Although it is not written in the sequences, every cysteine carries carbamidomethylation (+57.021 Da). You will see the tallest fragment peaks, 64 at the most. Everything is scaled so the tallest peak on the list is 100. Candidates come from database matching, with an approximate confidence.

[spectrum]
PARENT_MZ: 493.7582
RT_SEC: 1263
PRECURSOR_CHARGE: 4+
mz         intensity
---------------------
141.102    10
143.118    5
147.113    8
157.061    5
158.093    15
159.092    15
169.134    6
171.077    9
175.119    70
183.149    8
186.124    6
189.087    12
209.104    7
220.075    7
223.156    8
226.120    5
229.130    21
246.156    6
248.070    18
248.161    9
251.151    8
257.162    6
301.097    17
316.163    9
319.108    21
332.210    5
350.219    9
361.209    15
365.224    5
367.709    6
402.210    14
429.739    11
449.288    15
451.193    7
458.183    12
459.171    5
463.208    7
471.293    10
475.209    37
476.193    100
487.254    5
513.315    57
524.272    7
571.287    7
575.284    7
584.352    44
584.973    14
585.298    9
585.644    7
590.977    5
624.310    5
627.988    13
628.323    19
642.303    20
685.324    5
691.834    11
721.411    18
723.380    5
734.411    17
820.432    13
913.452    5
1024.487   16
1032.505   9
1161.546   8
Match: HIVVVGSMGGTNPDHPLNK
Probability: 90%
Modifications: none
Precursor mass error: +2.1 ppm
Matched intensity: 13%
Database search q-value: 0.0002
Observed mass: 1971.004 Da
Residues the ladder does not order: H1-I2, V5-M8, G9-N12, D14-H15, P16-L17
Assignments:
147.113  y1
223.156  a2
251.151  b2
332.210  b3-H2O
350.219  b3
402.210  y7-NH3^2
449.288  b4
471.293  y4
571.287  b17^3
575.284  y11^2
723.380  y6
820.432  y7
913.452  b18^2

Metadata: Species sampled: Arabidopsis thaliana. Recorded for this sample: strain: Columbia-0; material: germinating seeds; genotype: wild type; extract: total protein, chloroform/methanol precipitation, tryptic digest. Protein digestion was performed with trypsin. Instrument: Q Exactive HF, HCD.